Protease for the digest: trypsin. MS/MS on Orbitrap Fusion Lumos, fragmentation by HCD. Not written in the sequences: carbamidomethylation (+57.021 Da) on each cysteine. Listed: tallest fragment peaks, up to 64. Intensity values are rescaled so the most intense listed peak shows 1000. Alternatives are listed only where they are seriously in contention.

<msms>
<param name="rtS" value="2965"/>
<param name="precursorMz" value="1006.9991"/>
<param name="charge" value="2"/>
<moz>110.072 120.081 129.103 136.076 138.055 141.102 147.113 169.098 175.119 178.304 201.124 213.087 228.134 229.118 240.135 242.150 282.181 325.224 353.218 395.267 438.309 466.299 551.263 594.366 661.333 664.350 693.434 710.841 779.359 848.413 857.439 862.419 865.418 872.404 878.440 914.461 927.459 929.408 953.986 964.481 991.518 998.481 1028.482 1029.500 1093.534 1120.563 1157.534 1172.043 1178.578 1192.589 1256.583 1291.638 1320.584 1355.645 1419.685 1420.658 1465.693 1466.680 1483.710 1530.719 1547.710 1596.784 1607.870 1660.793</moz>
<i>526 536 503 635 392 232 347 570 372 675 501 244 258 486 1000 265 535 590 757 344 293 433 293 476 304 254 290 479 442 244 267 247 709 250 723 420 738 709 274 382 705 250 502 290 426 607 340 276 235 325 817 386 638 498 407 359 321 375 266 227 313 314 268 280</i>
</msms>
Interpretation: APAILQVYEVGTATM(ox)M(ox)ASK (highly likely)
Precursor error: -6.1 ppm; Cleavages seen: 10 of 18; Neutral mass: 2011.984 Da; Residues whose order the peaks leave open: A1-P2, G11-S18
Peak labels: 129.103 [y(1)-H2O] | 136.076 [imm. Y] | 141.102 [a(2)] | 147.113 [y(1)] | 169.098 [b(2)] | 240.135 [b(3)] | 282.181 [internal PAI] | 325.224 [a(4)] | 353.218 [b(4)] | 395.267 [internal PAIL] | 438.309 [a(5)] | 466.299 [b(5)] | 594.366 [b(6)] | 693.434 [b(7)] | 878.440 [y(16)-H2O^2] | 914.461 [y(17)-NH3^2] | 929.408 [y(9)] | 964.481 [y(10)-CH4SO] | 998.481 [precursor-NH3^2] | 1028.482 [y(10)] | 1157.534 [y(11)] | 1256.583 [y(12)-CH4SO] | 1320.584 [y(12)] | 1483.710 [y(14)-CH4SO] | 1547.710 [y(14)] | 1660.793 [y(15)]